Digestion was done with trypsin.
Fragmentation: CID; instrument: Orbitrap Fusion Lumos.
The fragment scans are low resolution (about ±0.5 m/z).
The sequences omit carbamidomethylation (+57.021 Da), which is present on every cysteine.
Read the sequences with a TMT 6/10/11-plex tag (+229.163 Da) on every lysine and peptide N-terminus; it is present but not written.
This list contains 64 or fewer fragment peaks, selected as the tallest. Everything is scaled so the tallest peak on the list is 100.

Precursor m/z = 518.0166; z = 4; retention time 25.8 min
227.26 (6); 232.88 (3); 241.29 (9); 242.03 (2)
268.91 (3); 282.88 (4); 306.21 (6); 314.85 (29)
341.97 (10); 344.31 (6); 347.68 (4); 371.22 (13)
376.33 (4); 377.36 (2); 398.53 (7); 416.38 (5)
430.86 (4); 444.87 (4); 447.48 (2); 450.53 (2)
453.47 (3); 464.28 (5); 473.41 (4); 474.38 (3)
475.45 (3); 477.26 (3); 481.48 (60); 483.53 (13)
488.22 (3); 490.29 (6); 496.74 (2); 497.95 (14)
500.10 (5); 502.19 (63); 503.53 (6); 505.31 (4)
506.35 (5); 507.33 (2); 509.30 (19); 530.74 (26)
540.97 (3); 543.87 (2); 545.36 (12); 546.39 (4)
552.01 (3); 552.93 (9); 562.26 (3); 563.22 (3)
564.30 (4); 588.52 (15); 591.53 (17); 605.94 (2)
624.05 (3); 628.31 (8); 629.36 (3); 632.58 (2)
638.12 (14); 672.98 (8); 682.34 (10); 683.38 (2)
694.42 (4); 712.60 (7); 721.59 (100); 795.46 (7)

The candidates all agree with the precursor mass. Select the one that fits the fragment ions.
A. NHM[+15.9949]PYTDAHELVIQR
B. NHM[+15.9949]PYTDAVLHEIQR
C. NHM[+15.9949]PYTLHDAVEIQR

NHM[+15.9949]PYTDAVLHEIQR, listed as B. Counting the matched b and y ions gives 18 for A, 26 for B and 17 for C.

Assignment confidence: 0.99
Ion assignments: y12++ = 721.59 | y12+++ = 481.48 | b3++ = 314.85 | b11+++ = 509.30 | y10++ = 591.53 | b8++ = 588.52 | b9++ = 638.12 | y8++ = 483.53 | y4+ = 545.36 | y5++ = 341.97 | y5+ = 682.34 | b7++ = 552.93 | b2++ = 241.29 | b3+ = 628.31 | y11++ = 672.98 | y6+ = 795.46 | b1+ = 344.31 | b2-NH3+ = 464.28 | b10++ = 694.42 | y4+ iso1 = 546.39 | b3+ iso1 = 629.36 | y5+ iso1 = 683.38